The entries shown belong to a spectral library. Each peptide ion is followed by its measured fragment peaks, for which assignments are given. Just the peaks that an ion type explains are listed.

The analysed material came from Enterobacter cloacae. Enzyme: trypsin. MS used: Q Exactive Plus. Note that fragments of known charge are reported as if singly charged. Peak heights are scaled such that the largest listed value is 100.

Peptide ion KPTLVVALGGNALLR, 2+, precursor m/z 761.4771
(175.119, 8) <y1>;(209.128, 5) <b2-NH3>
(226.155, 24) <b2>;(294.182, 7) <internal-PTL-H2O>
(312.193, 10) <internal-PTL>;(383.265, 5) <internal-LVVA>
(411.261, 8) <internal-PTLV>;(440.288, 6) <b4>
(511.358, 6) <a5>;(539.356, 17) <b5>
(638.424, 12) <b6>;(643.391, 6) <y6>
(700.411, 37) <y7>;(709.461, 9) <b7>
(813.500, 23) <y8>;(822.544, 8) <b8>
(884.532, 51) <y9>;(983.601, 66) <y10>
(1082.670, 36) <y11>;(1195.759, 15) <y12>
(1296.803, 23) <y13>;(1393.857, 20) <y14>
(1521.954, 100) <p>
Conf.: 99%